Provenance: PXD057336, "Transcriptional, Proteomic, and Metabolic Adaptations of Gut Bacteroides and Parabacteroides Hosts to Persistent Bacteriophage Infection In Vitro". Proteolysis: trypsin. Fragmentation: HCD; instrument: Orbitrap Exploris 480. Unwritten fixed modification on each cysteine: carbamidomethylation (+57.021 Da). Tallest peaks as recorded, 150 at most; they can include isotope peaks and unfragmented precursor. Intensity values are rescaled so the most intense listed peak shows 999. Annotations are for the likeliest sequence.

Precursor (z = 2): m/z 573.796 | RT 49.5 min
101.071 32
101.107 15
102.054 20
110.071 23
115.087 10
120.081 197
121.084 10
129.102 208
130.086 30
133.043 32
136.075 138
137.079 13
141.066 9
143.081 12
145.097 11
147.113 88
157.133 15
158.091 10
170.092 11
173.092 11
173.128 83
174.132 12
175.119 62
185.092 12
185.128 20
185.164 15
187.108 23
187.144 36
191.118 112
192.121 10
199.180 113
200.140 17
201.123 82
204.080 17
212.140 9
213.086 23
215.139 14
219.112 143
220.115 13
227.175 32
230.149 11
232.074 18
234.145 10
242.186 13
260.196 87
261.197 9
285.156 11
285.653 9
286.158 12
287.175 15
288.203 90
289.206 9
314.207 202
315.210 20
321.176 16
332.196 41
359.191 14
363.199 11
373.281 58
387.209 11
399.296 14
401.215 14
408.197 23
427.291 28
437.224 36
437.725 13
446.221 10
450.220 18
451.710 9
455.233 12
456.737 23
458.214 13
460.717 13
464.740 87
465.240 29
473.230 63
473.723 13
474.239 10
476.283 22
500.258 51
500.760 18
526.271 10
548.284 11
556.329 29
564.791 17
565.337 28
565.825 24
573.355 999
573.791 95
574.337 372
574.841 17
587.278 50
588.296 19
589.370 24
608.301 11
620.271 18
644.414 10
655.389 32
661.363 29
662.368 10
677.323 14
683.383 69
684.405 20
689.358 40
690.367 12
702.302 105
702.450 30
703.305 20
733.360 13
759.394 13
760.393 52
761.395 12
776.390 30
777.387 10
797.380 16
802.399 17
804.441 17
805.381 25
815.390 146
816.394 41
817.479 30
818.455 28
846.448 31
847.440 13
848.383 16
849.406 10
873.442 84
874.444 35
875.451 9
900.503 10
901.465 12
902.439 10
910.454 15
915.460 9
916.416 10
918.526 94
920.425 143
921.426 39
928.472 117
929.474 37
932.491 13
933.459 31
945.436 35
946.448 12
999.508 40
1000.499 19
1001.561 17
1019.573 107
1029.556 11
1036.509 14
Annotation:
147.113,y1 +K
234.145,y2 +S
321.176,y3 +S
450.220,y4 +E
587.278,y5 +H
702.302,y6 +D
815.390,y7 +L
408.197,y7^2+
928.472,y8 +L
464.740,y8^2+
999.508,y9 +A
500.258,y9^2+
219.112,b2 +FA
332.196,b3 +L
129.102,y1-H2O
130.086,y1-NH3
797.380,y7-H2O
910.454,y8-H2O
191.118,a2
564.791,precursor-H2O^2+
573.791,precursor^2+
101.107,immonium K
102.054,immonium E
110.071,immonium H
120.081,immonium F
121.084,immonium F iso1
192.121,a2 iso1
220.115,b2 iso1
465.240,y8^2+ iso1
500.760,y9^2+ iso1
703.305,y6 iso1
816.394,y7 iso1
929.474,y8 iso1
Peptide: FALLDHESSK
Confidence: strong
Mods: none
Formula: C51H79N13O17
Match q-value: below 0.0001
Observed mass: 1145.577 Da
Probably co-isolated: KTTDLLLSTR (2+, m/z 574.34): y1 175.119, b2 230.149, y3 363.199, b4 446.221, y4 476.283, y5 589.370, y6 702.450, y7 817.479, y8 918.526, y9 1019.573